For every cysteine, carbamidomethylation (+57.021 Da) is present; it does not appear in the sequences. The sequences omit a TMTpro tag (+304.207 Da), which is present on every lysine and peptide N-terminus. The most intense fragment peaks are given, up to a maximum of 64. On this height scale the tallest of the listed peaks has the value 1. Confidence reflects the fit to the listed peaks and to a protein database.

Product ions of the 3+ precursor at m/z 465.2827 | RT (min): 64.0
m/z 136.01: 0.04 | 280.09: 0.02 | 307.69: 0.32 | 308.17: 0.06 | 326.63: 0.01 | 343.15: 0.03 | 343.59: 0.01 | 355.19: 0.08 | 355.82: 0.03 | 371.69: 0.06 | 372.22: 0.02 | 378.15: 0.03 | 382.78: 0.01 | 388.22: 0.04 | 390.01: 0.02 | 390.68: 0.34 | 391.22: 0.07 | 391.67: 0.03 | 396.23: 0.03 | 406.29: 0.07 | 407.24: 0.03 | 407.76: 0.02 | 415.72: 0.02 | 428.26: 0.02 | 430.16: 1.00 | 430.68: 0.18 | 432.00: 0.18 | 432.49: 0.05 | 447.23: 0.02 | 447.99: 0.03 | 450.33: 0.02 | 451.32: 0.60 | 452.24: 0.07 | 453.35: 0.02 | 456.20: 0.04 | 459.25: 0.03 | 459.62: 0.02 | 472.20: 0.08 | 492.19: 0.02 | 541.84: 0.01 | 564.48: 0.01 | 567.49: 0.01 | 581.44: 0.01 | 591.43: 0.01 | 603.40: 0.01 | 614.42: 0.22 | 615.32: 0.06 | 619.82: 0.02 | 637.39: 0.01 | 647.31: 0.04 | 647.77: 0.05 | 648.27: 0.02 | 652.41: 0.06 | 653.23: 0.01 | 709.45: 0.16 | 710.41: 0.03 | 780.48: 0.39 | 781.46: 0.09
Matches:
1. YLAGAYK: 0.99
Explained intensity: 51%
Bonds covered: 4 of 6
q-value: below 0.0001
Protein match: Putative ATP-dependent helicase (KY5_0529, A0A291Q215)
Protein's organism: Streptomyces formicae
Identified fragments: 451.32 is y1+, 614.42 is y2+, 307.69 is y2++, 371.69 is y4++, 652.41 is b3+, 709.45 is b4+, 355.19 is b4++, 780.48 is b5+, 390.68 is b5++, 136.01 is imm(Y), 452.24 is y1+ 13C, 615.32 is y2+ 13C, 653.23 is b3+ 13C, 710.41 is b4+ 13C, 781.46 is b5+ 13C

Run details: The specimen is from Streptomyces formicae. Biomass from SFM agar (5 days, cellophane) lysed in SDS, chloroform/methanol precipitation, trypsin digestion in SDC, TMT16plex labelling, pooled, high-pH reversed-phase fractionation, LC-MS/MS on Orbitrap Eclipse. Experimental condition: material: whole-cell biomass; medium: SFM agar; time: 5 days growth. Protease: trypsin. Instrument: Orbitrap Eclipse; fragmentation: CID. Fragments were measured at unit resolution, so match them within 0.5 m/z.